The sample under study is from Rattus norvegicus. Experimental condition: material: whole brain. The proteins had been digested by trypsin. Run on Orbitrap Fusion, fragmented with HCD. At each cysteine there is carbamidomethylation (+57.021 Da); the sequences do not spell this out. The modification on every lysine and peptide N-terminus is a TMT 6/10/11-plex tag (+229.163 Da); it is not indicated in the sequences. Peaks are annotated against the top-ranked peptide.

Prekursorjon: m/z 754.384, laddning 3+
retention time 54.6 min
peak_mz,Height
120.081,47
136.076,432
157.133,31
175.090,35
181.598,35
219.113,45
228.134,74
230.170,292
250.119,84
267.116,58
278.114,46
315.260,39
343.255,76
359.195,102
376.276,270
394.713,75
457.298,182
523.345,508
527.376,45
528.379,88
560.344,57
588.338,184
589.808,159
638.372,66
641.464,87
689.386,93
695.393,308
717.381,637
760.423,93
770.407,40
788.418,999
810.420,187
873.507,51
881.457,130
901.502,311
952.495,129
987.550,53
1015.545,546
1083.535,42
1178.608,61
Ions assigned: y1 +K 376.276, y2 +F 523.345, y3 +D 638.372, y4 +G 695.393, y5 +D 810.420, y6 +A 881.457, y7 +A 952.495, y8 +M 1083.535, b1 +L 343.255, b2 +N 457.298, b3 +M 588.338, b4 +E 717.381, b5 +A 788.418, b6 +I 901.502, b7 +N 1015.545, b8 +Y 1178.608, b5-H2O 770.407, a1 315.260, a3 560.344, a4 689.386, a5 760.423, a6 873.507, a7 987.550, internal IN 228.134, internal NY-CO 250.119, internal NY 278.114, immonium F 120.081, immonium Y 136.076, tag ion 230.170
Peptide call: LNMEAINYMAADGDFK - 0.99
Modifications: only the fixed ones; Formula: C94[13C]8H159N21[15N]2O30S2; Theoretical neutral mass: 2260.1274 Da; Cleavages seen: 15 of 15; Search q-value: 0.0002; Order taken from the database: none